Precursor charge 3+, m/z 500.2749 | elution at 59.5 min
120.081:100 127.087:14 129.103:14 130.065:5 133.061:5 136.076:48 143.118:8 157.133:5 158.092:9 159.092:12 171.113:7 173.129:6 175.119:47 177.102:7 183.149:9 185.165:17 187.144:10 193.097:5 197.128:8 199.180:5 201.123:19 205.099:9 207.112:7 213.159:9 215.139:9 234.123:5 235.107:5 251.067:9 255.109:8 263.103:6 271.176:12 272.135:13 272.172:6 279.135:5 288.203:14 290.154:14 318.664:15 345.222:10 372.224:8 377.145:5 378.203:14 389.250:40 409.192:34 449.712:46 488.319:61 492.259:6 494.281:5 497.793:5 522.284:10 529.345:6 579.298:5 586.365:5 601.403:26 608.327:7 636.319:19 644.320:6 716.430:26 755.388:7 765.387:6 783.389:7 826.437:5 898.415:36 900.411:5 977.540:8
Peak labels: {"175.12": "y1", "288.20": "y2", "389.25": "y3", "488.32": "y4", "601.40": "y5", "716.43": "y6", "977.54": "y9", "272.14": "b2", "409.19": "b3", "205.10": "b3^2", "579.30": "b5", "290.15": "b5^2", "636.32": "b6", "318.66": "b6^2", "783.39": "b7", "898.42": "b8", "449.71": "b8^2", "158.09": "y1-17", "271.18": "y2-17", "372.22": "y3-17", "255.11": "b2-17", "608.33": "a6", "143.12": "internal-LG-28", "171.11": "internal-LG", "173.13": "internal-VT-28", "185.17": "internal-IV-28", "187.14": "internal-TL-28", "197.13": "internal-TL-18", "201.12": "internal-VT", "213.16": "internal-IV", "215.14": "internal-TL", "235.11": "internal-FD-28", "263.10": "internal-FD", "377.15": "internal-GGFD", "120.08": "Imm-F"}
Candidates, best first: {"DRHLGGFDIVTLR": 0.99}
Intensity explained: 73%
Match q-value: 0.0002
Source protein: 40S ribosomal protein S4 (PTSG_09663, F2ULM6)
Residues: 199-211

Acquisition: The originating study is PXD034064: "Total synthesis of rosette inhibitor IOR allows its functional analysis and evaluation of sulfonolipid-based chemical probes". Digestion of the proteins employed trypsin.